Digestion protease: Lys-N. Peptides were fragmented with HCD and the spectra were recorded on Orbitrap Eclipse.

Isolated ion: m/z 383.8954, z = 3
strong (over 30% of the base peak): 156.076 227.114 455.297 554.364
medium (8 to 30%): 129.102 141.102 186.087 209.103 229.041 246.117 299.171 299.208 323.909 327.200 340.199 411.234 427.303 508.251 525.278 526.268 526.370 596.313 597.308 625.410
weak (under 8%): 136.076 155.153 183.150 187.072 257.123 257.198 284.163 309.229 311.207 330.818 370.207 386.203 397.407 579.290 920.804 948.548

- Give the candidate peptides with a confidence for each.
  KVVAGVANALAH
Conf.: 0.99

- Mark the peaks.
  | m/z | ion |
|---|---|
| 156.08 | y1 |
| 455.30 | b5 |
| 227.11 | y2 |
| 554.36 | b6 |
| 411.23 | y4 |
| 525.28 | y5 |
| 427.30 | a5 |
| 340.20 | y3 |
| 526.37 | a6 |
| 186.09 | int AN |
| 209.10 | y2-H2O |
| 508.25 | y5-NH3 |
| 625.41 | b7 |
| 327.20 | int VVAG |
| 596.31 | y6 |
| 299.17 | int NAL |
| 257.12 | int ANA |
| 370.21 | int ANAL |
| 579.29 | y6-NH3 |
| 309.23 | b3-H2O |

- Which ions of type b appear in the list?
  b5, b6 and b7.

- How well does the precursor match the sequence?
  Error in ppm: -1.9 (calculated m/z 383.8961).

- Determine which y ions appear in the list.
  y1, y2, y3, y4, y5 and y6.